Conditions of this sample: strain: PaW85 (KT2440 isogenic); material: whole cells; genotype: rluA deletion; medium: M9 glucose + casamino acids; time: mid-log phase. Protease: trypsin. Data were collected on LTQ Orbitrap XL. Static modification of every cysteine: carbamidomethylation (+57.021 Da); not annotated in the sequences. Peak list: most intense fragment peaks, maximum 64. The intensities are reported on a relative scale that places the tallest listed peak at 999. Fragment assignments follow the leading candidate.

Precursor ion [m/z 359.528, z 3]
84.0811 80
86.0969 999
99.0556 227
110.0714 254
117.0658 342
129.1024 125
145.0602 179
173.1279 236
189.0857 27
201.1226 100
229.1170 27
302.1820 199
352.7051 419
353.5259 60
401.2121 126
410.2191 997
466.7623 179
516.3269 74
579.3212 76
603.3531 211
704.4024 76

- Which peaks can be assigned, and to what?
  516.3269: y5+, 603.3531: y6+ +S, 302.1820: y6++, 704.4024: y7+ +T, 352.7051: y7++, 410.2191: y8++ +D, 466.7623: y9++ +L, 145.0602: b2+ +GS, 401.2121: y8-H2O++, 117.0658: a2+, 353.5259: p-H2O+++, 173.1279: internal-SL-CO, 189.0857: internal-TS, 201.1226: internal-SL, 229.1170: internal-LD, 84.0811: imm. K-NH3, 86.0969: imm. L/I

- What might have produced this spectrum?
  1. GSLDTSGVKGR, 99%

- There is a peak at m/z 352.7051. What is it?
  m/z: 352.7051 | Ion: y7++ | Description: the last 7 residues (TSGVKGR), charge 2+

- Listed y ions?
  y5, y6, y7, y8 and y9.

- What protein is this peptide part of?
  Small ribosomal subunit protein uS12 (rpsL, Q88QP0), residues 100 to 110.